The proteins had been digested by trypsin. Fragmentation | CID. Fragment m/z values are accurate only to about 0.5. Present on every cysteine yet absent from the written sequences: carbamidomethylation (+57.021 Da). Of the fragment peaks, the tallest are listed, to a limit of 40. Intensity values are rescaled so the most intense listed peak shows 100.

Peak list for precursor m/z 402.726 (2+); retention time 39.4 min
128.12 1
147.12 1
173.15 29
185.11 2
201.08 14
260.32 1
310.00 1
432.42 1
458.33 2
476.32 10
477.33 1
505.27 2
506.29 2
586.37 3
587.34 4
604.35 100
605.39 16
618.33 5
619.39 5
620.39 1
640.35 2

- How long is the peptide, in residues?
  7 residues long.

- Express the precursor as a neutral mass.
  803.437 Da [(m/z − 1.00728) × 2].

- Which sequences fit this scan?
  SIQESIK [99%]

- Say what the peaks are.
  y1: 147.12
a2: 173.15
b2: 201.08
y4: 476.32
y4+i: 477.33
y5-H2O: 586.37
y5-NH3: 587.34
y5: 604.35
y5+i: 605.39

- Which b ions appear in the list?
  b2.

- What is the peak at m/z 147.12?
  The signal at m/z 147.12 corresponds to y1, namely the last residue (K), charge 1+.

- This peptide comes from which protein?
  enoyl-CoA hydratase (B9G79_09875, A0A1Z3N8R3, Bdellovibrio bacteriovorus), residues 2 to 8; it is shared, with other genes numbering 2.